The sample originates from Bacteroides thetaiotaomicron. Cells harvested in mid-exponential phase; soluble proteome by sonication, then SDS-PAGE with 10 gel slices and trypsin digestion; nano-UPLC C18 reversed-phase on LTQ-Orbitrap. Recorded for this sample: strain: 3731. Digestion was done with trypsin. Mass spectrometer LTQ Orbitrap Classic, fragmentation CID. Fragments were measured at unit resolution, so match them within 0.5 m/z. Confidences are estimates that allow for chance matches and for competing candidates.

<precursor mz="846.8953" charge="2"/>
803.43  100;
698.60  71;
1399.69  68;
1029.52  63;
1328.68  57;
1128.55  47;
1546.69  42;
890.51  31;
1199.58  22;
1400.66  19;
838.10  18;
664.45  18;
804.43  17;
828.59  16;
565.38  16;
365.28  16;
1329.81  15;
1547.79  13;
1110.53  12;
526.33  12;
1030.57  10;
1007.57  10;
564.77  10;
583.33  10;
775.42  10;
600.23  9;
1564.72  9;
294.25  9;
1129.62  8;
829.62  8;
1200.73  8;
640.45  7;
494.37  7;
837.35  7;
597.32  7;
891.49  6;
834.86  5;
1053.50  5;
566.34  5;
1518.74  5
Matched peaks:
- y2 +FK, 294.25
- y3 +A, 365.28
- y4 +E, 494.37
- y5 +A, 565.38
- y6 +V, 664.45
- y8 +PE, 890.51
- y9 +Y, 1053.50
- y12 2+ +REG, 698.60
- b5, 583.33
- b6 +G, 640.45
- b7 +Y, 803.43
- b9 +PE, 1029.52
- b10 +V, 1128.55
- b10 2+, 564.77
- b11 +A, 1199.58
- b12 +E, 1328.68
- b13 +A, 1399.69
- b14 +F, 1546.69
- y14-NH3, 1564.72
- a14, 1518.74
- y7-H2O or a7, 775.42
- y10 or b10-H2O, 1110.53
- precursor-H2O 2+, 838.10
- b7 13C, 804.43
- y8 13C, 891.49
- b9 13C, 1030.57
- b10 13C, 1129.62
- b11 13C, 1200.73
- b12 13C, 1329.81
- b13 13C, 1400.66
- b14 13C, 1547.79
Proposed sequence: (pyro)-QADREGYPEVAEAFK
Posterior probability: 99%
Formula: C75H109N19O26
Calculated monoisotopic mass: 1691.7791 Da
Precursor error: -1.8 ppm
Explained intensity: 91%
Bonds covered: 10 of 14
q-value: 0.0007